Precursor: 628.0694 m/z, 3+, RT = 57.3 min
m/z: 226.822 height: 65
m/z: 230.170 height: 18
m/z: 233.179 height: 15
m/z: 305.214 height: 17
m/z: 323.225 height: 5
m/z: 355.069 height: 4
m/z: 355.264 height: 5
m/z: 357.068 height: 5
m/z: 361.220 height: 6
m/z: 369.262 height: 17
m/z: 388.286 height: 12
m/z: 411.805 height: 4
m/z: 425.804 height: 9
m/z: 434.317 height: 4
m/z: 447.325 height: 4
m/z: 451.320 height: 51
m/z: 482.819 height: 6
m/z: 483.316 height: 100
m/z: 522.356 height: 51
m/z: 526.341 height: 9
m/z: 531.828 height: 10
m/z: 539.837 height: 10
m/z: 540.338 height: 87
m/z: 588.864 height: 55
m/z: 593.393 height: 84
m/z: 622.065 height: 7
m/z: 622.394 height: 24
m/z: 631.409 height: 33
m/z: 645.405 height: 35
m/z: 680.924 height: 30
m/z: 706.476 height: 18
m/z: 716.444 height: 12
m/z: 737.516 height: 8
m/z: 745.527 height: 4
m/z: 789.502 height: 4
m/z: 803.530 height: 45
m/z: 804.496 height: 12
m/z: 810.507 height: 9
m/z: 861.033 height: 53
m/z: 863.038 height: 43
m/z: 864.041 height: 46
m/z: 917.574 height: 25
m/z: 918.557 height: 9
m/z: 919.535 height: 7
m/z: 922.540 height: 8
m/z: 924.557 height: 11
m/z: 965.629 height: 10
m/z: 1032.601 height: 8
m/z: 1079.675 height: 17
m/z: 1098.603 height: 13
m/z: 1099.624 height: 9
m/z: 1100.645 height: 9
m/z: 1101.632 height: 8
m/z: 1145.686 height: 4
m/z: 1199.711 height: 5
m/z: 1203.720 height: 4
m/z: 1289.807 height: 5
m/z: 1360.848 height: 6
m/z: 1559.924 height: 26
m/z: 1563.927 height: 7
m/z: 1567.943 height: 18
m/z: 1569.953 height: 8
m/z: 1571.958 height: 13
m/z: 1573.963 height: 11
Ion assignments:
483.32 → b3²⁺
540.34 → b4²⁺
593.39 → y3
588.86 → b5²⁺
451.32 → y1
522.36 → y2
803.53 → y5
645.41 → b6²⁺
680.92 → b7²⁺
917.57 → y6
622.39 → prec-NH3³⁺
706.48 → y4
369.26 → b1²⁺
305.21 → whole tag
1079.68 → b4
716.44 → b8²⁺
965.63 → b3
531.83 → b4-NH3²⁺
425.80 → b2²⁺
737.52 → b1
1032.60 → y7
622.07 → prec-H2O³⁺
1360.85 → b7
1289.81 → b6
1145.69 → y8
Rank 1: [+304.2071]-K[+304.2071]IDNPIAAK[+304.2071] (0.99)
Mods: a TMTpro tag on the N-terminus, a TMTpro tag on K1 and a TMTpro tag on K9
Formula: C67[13C]21H151N15[15N]6O22
Calculated mass: 1881.1869 Da
Precursor mass error: -0.3 ppm
Share of listed intensity explained: 57%
Bond coverage: 8 of 8
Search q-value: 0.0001
Protein match: LysR family transcriptional regulator (B9G79_03975, A0A1Z3N5N8)
Residues: 285-293
Protein's organism: Bdellovibrio bacteriovorus
Order taken from the database: none

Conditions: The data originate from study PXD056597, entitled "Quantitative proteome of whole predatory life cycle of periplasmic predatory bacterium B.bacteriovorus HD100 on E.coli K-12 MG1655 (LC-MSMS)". Sample: Bdellovibrio bacteriovorus HD100. Sample details: strain: HD100 and K-12 MG1655; material: cell pellet; genotype: wild type; medium: Ca/HEPES buffer. The sample was digested using trypsin. Data acquired on Orbitrap Fusion Lumos.